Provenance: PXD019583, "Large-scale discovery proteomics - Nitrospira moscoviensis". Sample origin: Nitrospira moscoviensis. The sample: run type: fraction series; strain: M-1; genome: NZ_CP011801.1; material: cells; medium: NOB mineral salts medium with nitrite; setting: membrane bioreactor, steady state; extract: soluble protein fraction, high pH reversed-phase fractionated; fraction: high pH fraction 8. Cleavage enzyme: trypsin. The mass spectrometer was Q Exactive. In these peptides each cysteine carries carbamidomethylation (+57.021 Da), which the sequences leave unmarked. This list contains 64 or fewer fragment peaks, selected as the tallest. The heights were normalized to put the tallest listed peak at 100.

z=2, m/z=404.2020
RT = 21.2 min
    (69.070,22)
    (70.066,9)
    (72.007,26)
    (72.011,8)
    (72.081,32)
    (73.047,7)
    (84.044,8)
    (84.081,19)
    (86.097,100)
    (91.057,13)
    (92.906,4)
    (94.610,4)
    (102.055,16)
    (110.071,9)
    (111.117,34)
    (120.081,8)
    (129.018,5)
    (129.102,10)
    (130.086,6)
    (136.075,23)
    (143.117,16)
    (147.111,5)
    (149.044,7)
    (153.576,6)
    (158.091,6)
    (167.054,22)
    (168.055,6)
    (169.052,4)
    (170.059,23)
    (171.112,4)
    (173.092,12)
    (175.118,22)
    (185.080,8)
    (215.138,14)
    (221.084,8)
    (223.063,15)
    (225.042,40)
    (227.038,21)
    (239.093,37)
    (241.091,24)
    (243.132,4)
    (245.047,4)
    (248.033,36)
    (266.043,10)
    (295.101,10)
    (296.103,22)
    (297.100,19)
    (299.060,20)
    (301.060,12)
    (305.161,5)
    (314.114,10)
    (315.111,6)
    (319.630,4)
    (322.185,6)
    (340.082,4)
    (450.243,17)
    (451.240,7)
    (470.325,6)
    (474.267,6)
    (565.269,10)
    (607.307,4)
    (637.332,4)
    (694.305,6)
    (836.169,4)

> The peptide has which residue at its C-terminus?
Arginine, i.e. R.

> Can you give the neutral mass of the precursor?
By the relation M = (m/z − 1.00728) × 2, M is 806.389 Da.

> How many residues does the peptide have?
Length: 7 residues.

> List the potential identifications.
IEDGAFR
Confidence: 0.99
Also possible: none

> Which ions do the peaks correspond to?
84.044 is Imm-E-H2O | 86.097 is Imm-L/I | 102.055 is Imm-E | 120.081 is Imm-F | 158.091 is y1-NH3 | 175.118 is y1 | 215.138 is a2 | 243.132 is b2 | 305.161 is y2-NH3 | 322.185 is y2 | 450.243 is y4 | 565.269 is y5 | 694.305 is y6

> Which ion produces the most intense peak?
mz=86.097; ion=Imm-L/I; description=the immonium ion of leucine or isoleucine

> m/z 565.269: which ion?
For m/z 565.269, the assignment is y5: the last 5 residues (DGAFR), charge 1+.

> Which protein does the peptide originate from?
Putative Transcriptional regulator acrR (NITMOv2_0596, A0A0K2G8V6), residues 146 to 152.